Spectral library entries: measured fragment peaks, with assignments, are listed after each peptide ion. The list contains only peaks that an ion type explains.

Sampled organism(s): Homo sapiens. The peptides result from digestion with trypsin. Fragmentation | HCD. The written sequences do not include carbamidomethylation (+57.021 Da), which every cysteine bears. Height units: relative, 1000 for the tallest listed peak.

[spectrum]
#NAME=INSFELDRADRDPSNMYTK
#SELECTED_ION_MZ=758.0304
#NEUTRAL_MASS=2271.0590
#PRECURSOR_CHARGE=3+
Peak m/z  RA  Ion
104.05  48  immonium M
120.08  154  immonium F
129.10  1000  y1-H2O
130.09  477  y1-NH3
136.08  494  immonium Y
147.11  654  y1
228.13  207  b2
230.15  117  y2-H2O
248.16  369  y2
411.23  108  y3
556.26  162  y9 2+
659.33  80  b11 2+
716.85  605  b12 2+
717.35  703  b12 2+ isotope
727.34  188  y12 2+
727.85  222  y12 2+ isotope
752.36  336  prec-NH3 3+
840.39  329  y7
865.91  256  b15 2+
931.43  310  b16 2+
931.93  414  b16 2+ isotope
1012.96  239  b17 2+
1013.46  366  b17 2+ isotope
1022.97  139  y17 2+
1023.47  244  y17 2+ isotope
1054.47  51  b18-H2O 2+
1054.98  112  b18-NH3 2+
1071.48  88  y18-NH3 2+
1071.98  174  y18-NH3 2+ isotope
1080.00  95  y18 2+
1161.54  95  b10
Reliability: 99%